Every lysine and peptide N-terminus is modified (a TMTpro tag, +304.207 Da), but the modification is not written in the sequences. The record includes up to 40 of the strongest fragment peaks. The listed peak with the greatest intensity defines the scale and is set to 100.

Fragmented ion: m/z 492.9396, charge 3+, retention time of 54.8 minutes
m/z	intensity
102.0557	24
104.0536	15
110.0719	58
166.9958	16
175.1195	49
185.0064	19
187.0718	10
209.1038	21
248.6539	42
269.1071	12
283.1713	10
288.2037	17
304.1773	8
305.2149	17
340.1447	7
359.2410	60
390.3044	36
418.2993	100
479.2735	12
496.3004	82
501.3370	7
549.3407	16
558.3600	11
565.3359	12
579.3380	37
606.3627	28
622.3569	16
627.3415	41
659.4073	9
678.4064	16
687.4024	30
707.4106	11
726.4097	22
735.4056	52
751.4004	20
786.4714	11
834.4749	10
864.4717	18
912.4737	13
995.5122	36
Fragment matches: 175.1195 is y1 +R, 288.2037 is y2 +L, 359.2410 is y3 +A, 496.3004 is y4 +H, 248.6539 is y4^2+, 627.3415 is y5 +M, 726.4097 is y6 +V, 912.4737 is y8 +GE, 418.2993 is b1 +I, 565.3359 is b2 +M[+15.9949], 622.3569 is b3 +G, 751.4004 is b4 +E, 479.2735 is y4-NH3, 995.5122 is y9-CH4SO, 501.3370 is b2-CH4SO, 558.3600 is b3-CH4SO, 687.4024 is b4-CH4SO, 786.4714 is b5-CH4SO, 390.3044 is a1, 187.0718 is internal GE, 209.1038 is internal HA, 269.1071 is internal MH, 340.1447 is internal MHA, 102.0557 is Imm-E, 104.0536 is Imm-M, 110.0719 is Imm-H, 305.2149 is whole tag
Interpretation: IM[+15.9949]GEVMHALR (prob. 99%)
Modified residues: oxidation on M2 | Mass error: +3.8 ppm | Bonds covered: 9 of 9 | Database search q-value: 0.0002 | Organism: Mus musculus | Precursor neutral mass: 1475.797 Da | Residues the ladder does not order: none

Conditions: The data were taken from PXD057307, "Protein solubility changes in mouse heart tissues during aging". Sample organism: Mus musculus. Sample conditions: material: heart tissue; fraction: 31. The proteins were cleaved with trypsin. Mass spectrometer: Q Exactive HF. Fragmentation method: HCD.